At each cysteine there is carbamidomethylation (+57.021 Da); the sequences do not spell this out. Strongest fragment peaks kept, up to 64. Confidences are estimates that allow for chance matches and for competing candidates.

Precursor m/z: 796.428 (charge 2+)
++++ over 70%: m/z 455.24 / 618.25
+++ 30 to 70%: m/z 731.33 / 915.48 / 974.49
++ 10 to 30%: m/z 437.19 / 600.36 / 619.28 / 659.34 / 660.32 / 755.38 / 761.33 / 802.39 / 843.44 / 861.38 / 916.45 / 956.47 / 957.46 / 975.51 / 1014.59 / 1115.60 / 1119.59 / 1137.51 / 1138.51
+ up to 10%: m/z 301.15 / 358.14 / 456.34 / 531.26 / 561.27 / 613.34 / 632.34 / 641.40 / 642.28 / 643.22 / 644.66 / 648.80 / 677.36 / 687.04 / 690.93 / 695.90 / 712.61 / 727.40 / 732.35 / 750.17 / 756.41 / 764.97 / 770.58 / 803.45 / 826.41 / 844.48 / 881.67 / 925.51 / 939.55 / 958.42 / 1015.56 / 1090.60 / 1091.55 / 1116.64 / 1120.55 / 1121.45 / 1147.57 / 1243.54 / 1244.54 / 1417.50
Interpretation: SNFQTVLALYPGPGK
Confidence in the match: almost certain
PTMs: none
Share of listed intensity explained: 79%
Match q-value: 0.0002
Neutral mass: 1590.841 Da
Assigned peaks:
301.15,y3
358.14,y4
455.24,y5
618.25,y6
731.33,y7
802.39,y8
915.48,y9
1014.59,y10
1115.60,y11
1243.54,y12
695.90,y13++
677.36,b6
861.38,b8
974.49,b9
1137.51,b10
437.19,y5-H2O
600.36,y6-H2O
613.34,y12-H2O++
687.04,y13-H2O++
561.27,b5-NH3
659.34,b6-H2O
843.44,b8-H2O
956.47,b9-H2O
957.46,b9-NH3
1119.59,b10-H2O
456.34,y5 iso1
619.28,y6 iso1
732.35,y7 iso1
803.45,y8 iso1
916.45,y9 iso1
958.42,b9-NH3 iso1
975.51,b9 iso1
1015.56,y10 iso1
1116.64,y11 iso1
1138.51,b10 iso1
1244.54,y12 iso1

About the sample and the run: Taxonomy: Trypanosoma cruzi Dm28c. Sample details: strain: Dm28c; genotype: wild type. The digest was prepared with trypsin. Acquired on LTQ Orbitrap XL ETD. Expect fragment mass errors of up to 0.5 m/z.